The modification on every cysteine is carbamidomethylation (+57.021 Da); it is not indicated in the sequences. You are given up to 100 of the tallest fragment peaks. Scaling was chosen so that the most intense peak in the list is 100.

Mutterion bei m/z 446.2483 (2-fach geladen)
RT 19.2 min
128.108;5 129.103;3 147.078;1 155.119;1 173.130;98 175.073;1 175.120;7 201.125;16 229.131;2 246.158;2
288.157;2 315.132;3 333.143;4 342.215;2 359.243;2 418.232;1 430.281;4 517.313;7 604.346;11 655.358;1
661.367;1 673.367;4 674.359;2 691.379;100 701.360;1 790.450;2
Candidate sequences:
- TVSSSAIAR (0.99)
Molecular formula: C36H66N12O14
Precursor mass error: -0.1 ppm
Explained intensity: 93%
Backbone bonds with an ion: 8 of 8
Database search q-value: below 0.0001
Protein: Cleavage and polyadenylation specificity factor subunit 6 (LOC113500207, A0A7E5W943)
Taxon: Trichoplusia ni
Residues the ladder does not order: none
What each peak is:
  147.08 SS-CO internal
  173.13 a2
  175.07 SS internal
  175.12 y1
  201.13 b2
  229.13 y2-NH3
  246.16 y2
  288.16 b3
  333.14 SSSA internal
  342.22 y3-NH3
  359.24 y3
  430.28 y4
  517.31 y5
  604.35 y6
  673.37 y7-H2O
  691.38 y7
  790.45 y8

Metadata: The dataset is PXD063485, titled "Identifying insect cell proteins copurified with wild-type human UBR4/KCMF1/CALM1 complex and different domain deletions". The biological material was derived from Trichoplusia ni. The sample: strain: High Five cells; material: purified recombinant human UBR4/KCMF1/CALM1 complex with copurified insect proteins; extract: HisTrap affinity and size-exclusion purification. The proteins were cleaved with trypsin. Acquisition details: instrument Orbitrap Exploris 480, fragmentation HCD.